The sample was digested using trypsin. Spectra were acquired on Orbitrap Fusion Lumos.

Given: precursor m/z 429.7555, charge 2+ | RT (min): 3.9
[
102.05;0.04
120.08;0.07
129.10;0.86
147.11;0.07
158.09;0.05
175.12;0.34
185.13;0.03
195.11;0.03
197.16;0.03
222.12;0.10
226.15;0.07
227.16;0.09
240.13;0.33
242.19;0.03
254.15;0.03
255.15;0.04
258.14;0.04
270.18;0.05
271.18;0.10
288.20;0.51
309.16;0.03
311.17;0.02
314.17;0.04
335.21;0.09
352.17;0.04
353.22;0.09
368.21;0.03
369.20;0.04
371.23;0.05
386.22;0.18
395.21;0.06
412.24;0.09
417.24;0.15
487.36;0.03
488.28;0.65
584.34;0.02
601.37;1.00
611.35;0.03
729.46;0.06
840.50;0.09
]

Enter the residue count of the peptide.
It contains 7 residues.

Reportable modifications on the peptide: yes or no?
No.

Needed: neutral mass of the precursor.
Result 857.496 Da; calc: (m/z − 1.00728) × 2.

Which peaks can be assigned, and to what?
175.12 y1, 288.20 y2, 417.24 y3, 488.28 y4, 601.37 y5, 729.46 y6, 258.14 b2, 371.23 b3, 158.09 y1-NH3, 271.18 y2-NH3, 584.34 y5-NH3, 240.13 b2-H2O, 353.22 b3-H2O, 102.05 a1, 185.13 LA internal, 242.19 KL internal, 314.17 LAE internal

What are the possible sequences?
EKLAELR
Match probability: 0.99